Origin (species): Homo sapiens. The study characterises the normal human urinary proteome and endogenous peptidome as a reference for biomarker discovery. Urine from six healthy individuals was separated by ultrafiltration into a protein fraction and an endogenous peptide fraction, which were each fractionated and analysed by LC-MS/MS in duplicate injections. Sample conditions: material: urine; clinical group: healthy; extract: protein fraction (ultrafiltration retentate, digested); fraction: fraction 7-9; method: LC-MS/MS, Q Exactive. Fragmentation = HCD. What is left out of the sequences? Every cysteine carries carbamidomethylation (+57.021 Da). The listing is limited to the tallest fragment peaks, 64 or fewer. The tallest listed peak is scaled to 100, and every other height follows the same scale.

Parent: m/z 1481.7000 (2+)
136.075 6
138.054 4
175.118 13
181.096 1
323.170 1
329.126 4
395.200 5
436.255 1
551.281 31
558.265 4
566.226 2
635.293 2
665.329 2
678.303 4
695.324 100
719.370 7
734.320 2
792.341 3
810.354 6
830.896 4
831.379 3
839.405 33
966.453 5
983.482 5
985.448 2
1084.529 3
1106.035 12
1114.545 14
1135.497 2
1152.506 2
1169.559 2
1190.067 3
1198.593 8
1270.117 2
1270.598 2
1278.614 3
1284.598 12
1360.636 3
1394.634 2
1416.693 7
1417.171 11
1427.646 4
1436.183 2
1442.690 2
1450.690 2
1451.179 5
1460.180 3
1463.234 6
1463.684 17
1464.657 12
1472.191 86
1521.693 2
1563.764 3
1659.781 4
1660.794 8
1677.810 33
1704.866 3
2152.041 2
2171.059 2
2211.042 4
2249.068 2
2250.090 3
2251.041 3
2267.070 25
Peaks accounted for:
- y(1)+, 175.118
- y(3)+, 395.200
- y(4)+, 558.265
- y(5)+, 695.324
- y(6)+, 810.354
- y(7)+, 966.453
- y(9)+, 1152.506
- y(13)+, 1563.764
- y(14)+, 1677.810
- y(14)++, 839.405
- y(19)++, 1114.545
- y(21)++, 1198.593
- y(22)++, 1278.614
- y(24)++, 1416.693
- b(4)+, 566.226
- b(6)+, 734.320
- b(7)+, 831.379
- b(10)+, 1169.559
- b(11)+, 1284.598
- b(19)+, 2152.041
- b(20)+, 2267.070
- y(5)-NH3+, 678.303
- y(6)-H2O+, 792.341
- y(9)-NH3+, 1135.497
- y(14)-H2O+, 1659.781
- y(14)-NH3+, 1660.794
- y(14)-NH3++, 830.896
- y(19)-NH3+, 2211.042
- y(19)-NH3++, 1106.035
- y(21)-NH3++, 1190.067
- b(20)-H2O+, 2249.068
- prec-H2O++, 1472.191
- int(PPQ), 323.170
- int(CPA), 329.126
- int(PPQI), 436.255
- int(PPQID), 551.281
- int(PPQIDN), 665.329
- immonium Y, 136.075
- b(20)-H2O+ M+1, 2250.090
Interpretation: EIYCPAPPQIDNGIIQGERDHYGYR as its M+1 isotope [90%]
Modifications: only the fixed ones
Elemental formula: C130H193N37O41S
Explained intensity: 81%
Backbone bonds with an ion: 15 of 24
Protein match: Complement decay-accelerating factor (CD55, P08174)
Taxon: Homo sapiens
Measured neutral mass: 2961.385 Da (M+1 peak)
Order taken from the database: I2-Y3, P5-A6, P8-I10, G13-Q16, G17-E18, G23-Y24